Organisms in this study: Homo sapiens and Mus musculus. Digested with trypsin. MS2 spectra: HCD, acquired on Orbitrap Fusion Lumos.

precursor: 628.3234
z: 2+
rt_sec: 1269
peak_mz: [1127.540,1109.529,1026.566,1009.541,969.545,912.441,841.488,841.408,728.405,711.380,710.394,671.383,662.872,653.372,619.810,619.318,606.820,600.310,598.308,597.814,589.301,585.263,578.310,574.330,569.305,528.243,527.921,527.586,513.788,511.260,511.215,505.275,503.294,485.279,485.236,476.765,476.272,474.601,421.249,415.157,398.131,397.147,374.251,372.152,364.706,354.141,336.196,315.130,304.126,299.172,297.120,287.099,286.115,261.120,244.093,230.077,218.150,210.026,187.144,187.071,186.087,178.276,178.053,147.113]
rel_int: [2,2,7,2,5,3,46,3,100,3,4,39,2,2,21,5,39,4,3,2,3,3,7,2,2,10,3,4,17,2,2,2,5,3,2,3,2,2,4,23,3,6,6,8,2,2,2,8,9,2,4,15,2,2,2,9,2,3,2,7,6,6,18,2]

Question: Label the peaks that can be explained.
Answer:
147.113	y1 +K
218.150	y2 +A
374.251	y3 +R
503.294	y4 +E
574.330	y5 +A
671.383	y6 +P
336.196	y6++
728.405	y7 +G
364.706	y7++
841.488	y8 +L
421.249	y8++
969.545	y9 +Q
485.279	y9++
1026.566	y10 +G
513.788	y10++
578.310	y11++ +E
230.077	b2 +(+43.01)-GE
287.099	b3 +G
415.157	b4 +Q
528.243	b5 +L
585.263	b6 +G
1109.529	b11
653.372	y6-H2O
710.394	y7-H2O
711.380	y7-NH3
476.272	y9-H2O++
476.765	y9-NH3++
1009.541	y10-NH3
505.275	y10-NH3++
569.305	y11-H2O++
397.147	b4-H2O
398.131	b4-NH3
511.215	b5-NH3
619.318	p-H2O++
619.810	p-NH3++
186.087	int. GQ
187.071	int. EG
297.120	int. EGQ-H2O
299.172	int. GQL
315.130	int. EGQ

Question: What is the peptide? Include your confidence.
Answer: {"(+43.01)-GEGQLGPAERAK": "85%"}

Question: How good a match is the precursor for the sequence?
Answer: theoretical_mz=628.3231; error=+0.5 ppm.